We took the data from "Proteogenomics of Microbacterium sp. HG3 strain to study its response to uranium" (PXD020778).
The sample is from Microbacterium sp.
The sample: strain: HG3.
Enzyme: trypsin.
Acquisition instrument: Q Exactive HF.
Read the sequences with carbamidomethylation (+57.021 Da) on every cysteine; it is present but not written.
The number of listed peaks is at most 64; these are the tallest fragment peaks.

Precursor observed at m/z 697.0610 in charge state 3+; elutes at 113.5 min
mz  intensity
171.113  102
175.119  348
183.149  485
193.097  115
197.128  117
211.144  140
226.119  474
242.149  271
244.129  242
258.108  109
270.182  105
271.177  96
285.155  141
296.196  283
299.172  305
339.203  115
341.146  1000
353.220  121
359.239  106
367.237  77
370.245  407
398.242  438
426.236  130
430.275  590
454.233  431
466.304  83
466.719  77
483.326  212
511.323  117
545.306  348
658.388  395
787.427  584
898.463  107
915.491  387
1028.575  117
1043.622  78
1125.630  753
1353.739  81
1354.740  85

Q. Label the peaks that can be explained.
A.
175.119 → y1 +R
359.239 → y3 +AI
430.275 → y4 +A
545.306 → y5 +D
658.388 → y6 +L
787.427 → y7 +E
915.491 → y8 +Q
1028.575 → y9 +L
1125.630 → y10 +P
1353.739 → y12 +DL
242.149 → b3 +GAL
299.172 → b4 +G
398.242 → b5 +V
511.323 → b6 +L
271.177 → y2-17
898.463 → y8-17
370.245 → a5
483.326 → a6
171.113 → int. LG
183.149 → int. LP-28
211.144 → int. LP
226.119 → int. PQ
258.108 → int. QE
270.182 → int. LGV
339.203 → int. LPQ
341.146 → int. PQD
367.237 → int. GVLP
454.233 → int. LPQD
1354.740 → y12 iso1

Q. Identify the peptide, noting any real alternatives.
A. GALGVLPQDLPLQELDAAIR (99%)

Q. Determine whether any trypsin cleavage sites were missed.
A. It has none.

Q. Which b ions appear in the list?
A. b3, b4, b5 and b6.